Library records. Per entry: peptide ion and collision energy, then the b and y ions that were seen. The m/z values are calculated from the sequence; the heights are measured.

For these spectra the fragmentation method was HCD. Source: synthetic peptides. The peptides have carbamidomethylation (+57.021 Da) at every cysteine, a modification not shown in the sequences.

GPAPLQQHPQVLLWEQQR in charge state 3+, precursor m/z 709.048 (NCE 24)
155.08	27	b2+
175.12	3	y1+
226.12	25	b3+
373.68	2	y5++
431.24	2	y3+
436.26	3	b5+
527.78	2	b10++
560.28	5	y4+
577.31	3	b11++
633.85	5	b12++
648.86	12	y10++
690.39	3	b13++
692.37	2	b7+
717.39	3	y11++
746.36	12	y5+
829.43	7	b8+
845.44	5	y13++
859.44	7	y6+
901.99	7	y14++
950.51	100	y15++
972.53	7	y7+
986.03	23	y16++
1034.56	2	y17++
1296.71	5	y10+

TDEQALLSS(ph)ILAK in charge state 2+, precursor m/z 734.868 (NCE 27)
147.11	37	y1+
217.08	50	b2+
218.15	41	y2+
331.23	24	y3+
346.12	45	b3+
474.18	47	b4+
545.22	65	b5+
611.32	41	y5+
658.30	51	b6+
698.35	64	y6+
771.39	31	b7+
811.43	100	y7+
924.52	92	y8+
995.55	98	y9+

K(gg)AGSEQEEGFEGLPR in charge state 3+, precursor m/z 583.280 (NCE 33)
175.12	9	y1+
272.17	38	y2+
294.14	1	b5++
314.18	9	b2+
358.17	2	b6++
359.70	2	y6++
371.20	9	b3+
385.26	7	y3+
422.69	4	b7++
442.28	97	y4+
458.24	9	b4+
487.21	1	b8++
571.32	80	y5+
587.28	29	b5+
715.34	29	b6+
718.39	26	y6+
775.41	100	y7+
844.38	21	b7+
904.45	41	y8+
973.42	6	b8+
1030.44	15	b9+
1033.49	16	y9+
1177.51	2	b10+

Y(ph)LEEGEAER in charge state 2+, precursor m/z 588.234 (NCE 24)
175.12	9	y1+
304.16	8	y2+
357.12	64	b2+
375.20	23	y3+
410.18	5	y7++
466.72	6	y8++
486.16	14	b3+
504.24	8	y4+
561.26	69	y5+
615.21	14	b4+
690.31	71	y6+
819.35	100	y7+
872.31	3	b7+
932.43	5	y8+
1001.35	3	b8+

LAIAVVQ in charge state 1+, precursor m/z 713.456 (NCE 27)
147.08	10	y1+
185.13	4	b2+
246.14	16	y2+
298.21	9	b3+
345.21	10	y3+
369.25	45	b4+
416.25	12	y4+
468.32	100	b5+
529.33	9	y5+
567.39	53	b6+

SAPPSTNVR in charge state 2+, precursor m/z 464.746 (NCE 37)
159.08	6	b2+
175.12	8	y1+
337.19	44	y6++
385.71	42	y7++
388.23	2	y3+
489.28	7	y4+
576.31	30	y5+
673.36	100	y6+
770.42	14	y7+

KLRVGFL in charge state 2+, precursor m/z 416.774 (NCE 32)
132.10	31	y1+
242.19	1	b2+
277.69	3	b5++
279.17	9	y2+
336.19	1	y3+
351.23	14	b6++
398.29	5	b3+
435.26	2	y4+
497.36	2	b4+
554.38	10	b5+
591.36	42	y5+
701.45	20	b6+
704.45	100	y6+

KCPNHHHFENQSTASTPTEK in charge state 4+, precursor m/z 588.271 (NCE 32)
147.11	10	y1+
237.63	6	y4++
276.16	11	y2+
289.13	17	b2+
377.20	3	y3+
396.51	4	b9+++
434.52	48	b10+++
456.21	4	b7++
474.26	100	y4+
477.21	30	b11+++
506.22	16	b12+++
529.74	10	b8++
575.30	19	y5+
594.26	31	b9++
637.29	10	b5+
651.28	60	b10++
662.34	96	y6+
715.31	52	b11++
733.37	90	y7+
741.33	6	y19+++
758.83	20	b12++
774.35	5	b6+
809.35	4	b13++
834.42	60	y8+
921.45	23	y9+